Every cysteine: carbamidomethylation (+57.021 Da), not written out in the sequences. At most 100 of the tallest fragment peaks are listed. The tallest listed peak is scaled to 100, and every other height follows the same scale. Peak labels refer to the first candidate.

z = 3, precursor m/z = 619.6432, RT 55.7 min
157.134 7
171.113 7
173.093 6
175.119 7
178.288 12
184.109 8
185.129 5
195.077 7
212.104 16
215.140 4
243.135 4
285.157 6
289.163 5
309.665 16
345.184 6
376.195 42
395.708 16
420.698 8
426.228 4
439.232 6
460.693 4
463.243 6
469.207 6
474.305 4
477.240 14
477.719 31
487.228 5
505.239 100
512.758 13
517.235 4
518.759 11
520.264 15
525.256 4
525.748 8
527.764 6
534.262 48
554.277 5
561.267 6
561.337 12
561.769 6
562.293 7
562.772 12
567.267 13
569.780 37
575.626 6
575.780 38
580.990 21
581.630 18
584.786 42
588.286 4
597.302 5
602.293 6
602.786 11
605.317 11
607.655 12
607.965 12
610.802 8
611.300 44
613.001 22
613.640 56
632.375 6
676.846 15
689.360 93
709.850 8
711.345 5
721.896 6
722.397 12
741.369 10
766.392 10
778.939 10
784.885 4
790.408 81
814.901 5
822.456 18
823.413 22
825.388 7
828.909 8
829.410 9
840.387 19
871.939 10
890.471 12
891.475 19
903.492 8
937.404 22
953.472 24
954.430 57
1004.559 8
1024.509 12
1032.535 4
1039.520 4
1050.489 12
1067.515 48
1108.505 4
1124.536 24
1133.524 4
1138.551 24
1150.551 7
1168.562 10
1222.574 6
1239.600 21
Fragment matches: int AI-CO 157.13 | int TA 173.09 | y1 175.12 | a2 184.11 | int AI 185.13 | b2-NH3 195.08 | b2 212.10 | int LT 215.14 | int EL 243.14 | y2 289.16 | y5^2 309.67 | y6^2 345.18 | y3 376.20 | y7^2 395.71 | b4 439.23 | b8-NH3^2 469.21 | b8^2 477.72 | y4-H2O 487.23 | y4 505.24 | b9-H2O^2 525.26 | b9-NH3^2 525.75 | b9^2 534.26 | b10-H2O^2 575.78 | y15^3 581.63 | b10^2 584.79 | b11-H2O^2 611.30 | parent-H2O^3 613.64 | b12^2 676.85 | y6 689.36 | y12^2 709.85 | int PNIRDD 711.35 | b13^2 741.37 | y13^2 766.39 | b14^2 784.89 | y7 790.41 | y14-NH3^2 814.90 | y14^2 823.41 | b7 825.39 | y15^2 871.94 | y8 903.49 | b8-NH3 937.40 | b8 954.43 | y9 1032.54 | a9 1039.52 | b9-NH3 1050.49 | b9 1067.52 | b10-H2O 1150.55 | b10 1168.56 | b11-NH3 1222.57 | b11 1239.60
Suggested sequence: NPNIRDDELTAIESNR
Reliability: firm
Mods: none
Formula: C75H125N25O30
Precursor error: +2.9 ppm
Explained intensity: 65%
Bond coverage: 13 of 15
Source protein: RNA polymerase-associated protein RapA (rapA, P60241)
Taxon: Escherichia coli
Order not shown by the fragments: R5-D7

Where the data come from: This one is from Escherichia coli. Peptides were generated by digestion with trypsin. Instrument = Orbitrap Fusion Lumos; fragmentation = HCD.